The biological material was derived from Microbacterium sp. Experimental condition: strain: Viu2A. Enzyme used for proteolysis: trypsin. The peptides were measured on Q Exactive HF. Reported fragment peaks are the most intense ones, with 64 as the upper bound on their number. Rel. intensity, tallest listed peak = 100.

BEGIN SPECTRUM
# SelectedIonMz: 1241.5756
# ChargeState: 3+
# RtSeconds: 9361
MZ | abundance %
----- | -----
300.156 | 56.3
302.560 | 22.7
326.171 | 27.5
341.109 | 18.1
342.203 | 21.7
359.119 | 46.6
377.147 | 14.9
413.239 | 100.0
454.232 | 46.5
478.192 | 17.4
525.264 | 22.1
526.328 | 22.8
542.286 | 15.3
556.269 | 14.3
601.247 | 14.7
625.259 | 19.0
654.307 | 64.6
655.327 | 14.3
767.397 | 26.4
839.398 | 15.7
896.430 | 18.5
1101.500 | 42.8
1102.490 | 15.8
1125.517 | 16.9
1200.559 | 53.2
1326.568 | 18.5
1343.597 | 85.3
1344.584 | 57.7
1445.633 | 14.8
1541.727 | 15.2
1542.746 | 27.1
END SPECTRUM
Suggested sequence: LIDALEDSEDVQNVFTNFDLTPEVQAELENDEA
Estimated confidence: possible
Ion assignments: 300.156 [int. IDA]; 326.171 [int. PEV]; 341.109 [int. END-H2O]; 342.203 [b(3)]; 359.119 [int. END]; 377.147 [int. NFD]; 413.239 [b(4)]; 454.232 [int. PEVQ]; 478.192 [int. TNFD]; 525.264 [int. PEVQA]; 526.328 [b(5)]; 654.307 [int. PEVQAE]; 839.398 [b(8)-H2O]; 1101.500 [b(10)]; 1200.559 [b(11)]; 1326.568 [y(12)-NH3]; 1343.597 [y(12)]; 1541.727 [b(14)]